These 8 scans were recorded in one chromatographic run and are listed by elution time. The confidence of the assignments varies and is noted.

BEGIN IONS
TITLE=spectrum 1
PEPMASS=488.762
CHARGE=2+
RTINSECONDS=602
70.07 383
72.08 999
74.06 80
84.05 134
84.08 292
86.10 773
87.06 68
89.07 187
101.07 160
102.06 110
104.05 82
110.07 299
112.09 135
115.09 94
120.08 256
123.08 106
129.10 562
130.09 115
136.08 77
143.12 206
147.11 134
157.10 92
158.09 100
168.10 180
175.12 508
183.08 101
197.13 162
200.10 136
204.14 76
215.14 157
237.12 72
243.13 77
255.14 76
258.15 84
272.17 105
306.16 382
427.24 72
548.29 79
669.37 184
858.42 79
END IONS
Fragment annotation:
147.11,y1+
200.10,b2+
129.10,y1-H2O+
130.09,y1-NH3+
258.15,y2-H2O+
183.08,b2-NH3+
84.05,immonium E-H2O
84.08,immonium K-NH3
86.10,immonium L/I
101.07,immonium Q
102.06,immonium E
104.05,immonium M
Ranking: {"AQM[Oxidation]LLQEK": 0.90}
Molecular formula: C41H73N11O14S
From protein: Putative Heavy metal efflux system, membrane fusion protein (NITMOv2_2615, A0A0K2GDK0)
Residues whose order the peaks leave open: A1-Q2, M3-E7

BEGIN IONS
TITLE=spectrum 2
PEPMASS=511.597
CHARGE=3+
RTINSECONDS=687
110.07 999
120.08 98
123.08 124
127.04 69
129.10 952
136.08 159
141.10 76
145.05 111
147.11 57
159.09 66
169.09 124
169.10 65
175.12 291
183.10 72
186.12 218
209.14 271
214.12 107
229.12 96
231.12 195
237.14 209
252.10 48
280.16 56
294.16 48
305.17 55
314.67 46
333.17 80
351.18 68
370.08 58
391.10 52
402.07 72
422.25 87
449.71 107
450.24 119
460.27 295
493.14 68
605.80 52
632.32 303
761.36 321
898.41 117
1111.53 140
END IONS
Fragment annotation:
175.12,y1+
460.27,y3+
632.32,y5+
761.36,y6+
898.41,y7+
449.71,y7++
1111.53,y9+
605.80,y10++
186.12,b2+
422.25,b4+
169.10,b2-NH3+
305.17,b3-H2O+
209.14,internal-HV-CO
214.12,internal-VN
237.14,internal-HV
351.18,internal-HVN
110.07,immonium H
159.09,immonium W
Ranking: {"GKHVNVHEGDWVR": 0.99}
Molecular formula: C67H101N23O19
From protein: DNA-directed RNA polymerase subunit beta' (rpoC, A0A0K2G9J9)
Residues whose order the peaks leave open: G1-K2, N5-V6, G9-D10, W11-V12

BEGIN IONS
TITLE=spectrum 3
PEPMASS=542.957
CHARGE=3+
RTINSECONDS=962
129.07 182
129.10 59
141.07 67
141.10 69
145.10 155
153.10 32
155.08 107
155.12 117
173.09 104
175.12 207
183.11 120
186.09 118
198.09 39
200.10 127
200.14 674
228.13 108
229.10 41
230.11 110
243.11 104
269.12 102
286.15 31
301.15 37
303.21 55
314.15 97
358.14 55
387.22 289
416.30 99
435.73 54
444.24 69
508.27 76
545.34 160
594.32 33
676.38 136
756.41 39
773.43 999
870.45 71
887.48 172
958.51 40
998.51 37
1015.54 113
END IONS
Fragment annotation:
175.12,y1+
186.09,b2+
314.15,b4+
286.15,a4+
Ranking: {"NAAGVELPVEMDLIR": 0.60, "other": 0.40}

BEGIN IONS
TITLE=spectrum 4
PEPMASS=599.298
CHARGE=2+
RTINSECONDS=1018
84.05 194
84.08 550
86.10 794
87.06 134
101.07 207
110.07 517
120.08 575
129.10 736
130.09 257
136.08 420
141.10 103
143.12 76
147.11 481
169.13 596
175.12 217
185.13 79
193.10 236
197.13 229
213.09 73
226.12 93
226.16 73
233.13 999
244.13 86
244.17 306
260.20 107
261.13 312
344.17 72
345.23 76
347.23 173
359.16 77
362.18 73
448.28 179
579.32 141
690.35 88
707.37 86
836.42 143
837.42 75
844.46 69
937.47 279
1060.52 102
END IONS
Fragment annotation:
147.11,y1+
260.20,y2+
347.23,y3+
448.28,y4+
579.32,y5+
707.37,y6+
836.42,y7+
937.47,y8+
261.13,b2+
362.18,b3+
129.10,y1-H2O+
130.09,y1-NH3+
690.35,y6-NH3+
197.13,b2-CH4SO+
344.17,b3-H2O+
233.13,a2+
359.16,internal-TEQ
84.05,immonium E-H2O
84.08,immonium K-NH3
86.10,immonium L/I
101.07,immonium Q
Ranking: {"M[Oxidation]LTEQMTSLK": 0.99}
Molecular formula: C49H88N12O18S2
From protein: ATP-dependent zinc metalloprotease FtsH (ftsH, A0A0K2GB75)
Residues whose order the peaks leave open: M1-L2

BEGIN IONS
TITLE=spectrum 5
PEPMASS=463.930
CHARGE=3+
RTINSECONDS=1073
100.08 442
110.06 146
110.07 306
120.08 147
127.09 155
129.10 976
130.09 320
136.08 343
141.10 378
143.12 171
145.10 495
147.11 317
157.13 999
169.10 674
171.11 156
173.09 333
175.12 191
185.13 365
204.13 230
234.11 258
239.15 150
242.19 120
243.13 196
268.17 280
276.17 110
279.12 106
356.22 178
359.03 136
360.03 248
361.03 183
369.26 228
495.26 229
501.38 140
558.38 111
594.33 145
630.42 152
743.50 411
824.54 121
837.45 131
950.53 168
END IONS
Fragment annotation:
147.11,y1+
204.13,y2+
495.26,y4+
594.33,y5+
837.45,y7+
950.53,y8+
173.09,b2+
129.10,y1-H2O+
130.09,y1-NH3+
145.10,a2+
268.17,internal-PAV
136.08,immonium Y
Ranking: {"ATPAVLDKVYQGK": 0.99}
Molecular formula: C63H104N16O19
From protein: Putative Quinol-cytochrome c reductase, FeS subunit, modulated with PRC-barrel (Modular protein) (NITMOv2_0734, A0A0K2G8A8)
Residues whose order the peaks leave open: A1-T2, P3-V5, D7-K8, Y10-Q11

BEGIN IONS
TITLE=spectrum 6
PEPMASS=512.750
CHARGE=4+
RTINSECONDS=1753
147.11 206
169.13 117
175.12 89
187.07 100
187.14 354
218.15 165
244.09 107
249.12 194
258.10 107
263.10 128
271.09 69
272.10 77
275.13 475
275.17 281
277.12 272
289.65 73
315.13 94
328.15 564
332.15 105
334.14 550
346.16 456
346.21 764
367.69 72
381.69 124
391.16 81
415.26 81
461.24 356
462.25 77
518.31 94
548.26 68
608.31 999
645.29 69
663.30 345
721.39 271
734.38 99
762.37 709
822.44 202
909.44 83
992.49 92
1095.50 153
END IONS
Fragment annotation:
147.11,y1+
218.15,y2+
275.17,y3+
346.21,y4+
461.24,y5+
608.31,y6+
721.39,y7+
822.44,y8+
275.13,b2+
346.16,b3+
663.30,b6+
332.15,b6++
762.37,b7+
381.69,b7++
909.44,b8+
1095.50,b10+
548.26,b10++
992.49,y10-H2O+
328.15,b3-H2O+
645.29,b6-H2O+
734.38,a7+
187.07,internal-EG
244.09,internal-DAG
249.12,internal-FE-CO
263.10,internal-FD
277.12,internal-FE
315.13,internal-DAGA
334.14,internal-FEG
391.16,internal-FDAG
Ranking: {"HHAPYGVFEGMTIFDAGAK": 0.99}
Molecular formula: C94H134N24O26S
Residues whose order the peaks leave open: P4-G6, E9-G10

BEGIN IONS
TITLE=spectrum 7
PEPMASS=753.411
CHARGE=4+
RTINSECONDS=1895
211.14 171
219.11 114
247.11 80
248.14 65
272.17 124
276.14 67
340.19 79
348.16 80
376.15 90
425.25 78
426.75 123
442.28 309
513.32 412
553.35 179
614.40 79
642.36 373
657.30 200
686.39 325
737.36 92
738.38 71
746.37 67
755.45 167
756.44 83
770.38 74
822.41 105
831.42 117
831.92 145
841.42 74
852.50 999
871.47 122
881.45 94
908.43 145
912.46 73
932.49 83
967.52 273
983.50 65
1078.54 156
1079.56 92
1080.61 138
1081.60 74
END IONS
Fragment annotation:
442.28,y4+
513.32,y5+
642.36,y6+
755.45,y7+
852.50,y8+
426.75,y8++
967.52,y9+
1080.61,y10+
1078.54,b10+
831.42,b16++
425.25,y4-NH3+
822.41,b16-H2O++
211.14,internal-PL
340.19,internal-PLE
831.92,b16++ isotope
Ranking: {"AVPVKDHEAMPLSQGTVAVLDPLEAPLGR": 0.90}
Molecular formula: C133H220N36O41S
From protein: 4-hydroxythreonine-4-phosphate dehydrogenase (pdxA, A0A0K2G7I5)
Residues whose order the peaks leave open: A1-M10, P11-T16, V17-V19, P26-R29

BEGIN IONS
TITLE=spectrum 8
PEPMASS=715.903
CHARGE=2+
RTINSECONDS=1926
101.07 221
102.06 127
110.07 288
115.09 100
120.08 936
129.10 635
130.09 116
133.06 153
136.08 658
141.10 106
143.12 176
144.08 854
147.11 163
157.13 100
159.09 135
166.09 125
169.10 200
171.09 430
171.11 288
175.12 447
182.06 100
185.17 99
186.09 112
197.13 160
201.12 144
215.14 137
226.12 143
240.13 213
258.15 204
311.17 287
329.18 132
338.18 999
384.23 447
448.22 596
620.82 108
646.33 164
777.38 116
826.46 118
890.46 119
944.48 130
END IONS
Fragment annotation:
147.11,y1+
448.22,y4+
777.38,y7+
890.46,y8+
171.11,b2+
129.10,y1-H2O+
130.09,y1-NH3+
384.23,y4-CH4SO+
143.12,a2+
Ranking: {"IGLSAVLDLTPGM[Oxidation]K": 0.80, "IGSLAVLDLTPGM[Oxidation]K": 0.05}
Two adjacent residues could be the other way round.

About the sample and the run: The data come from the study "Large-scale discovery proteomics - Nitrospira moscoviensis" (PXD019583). The biological source of the sample is Nitrospira moscoviensis. Sample conditions: strain: M-1; genome: NZ_CP011801.1; material: cells; medium: NOB mineral salts medium with nitrite; setting: membrane bioreactor, steady state; extract: membrane protein fraction (DDM solubilised). Protein digestion was performed with trypsin. Analysis was carried out on Q Exactive.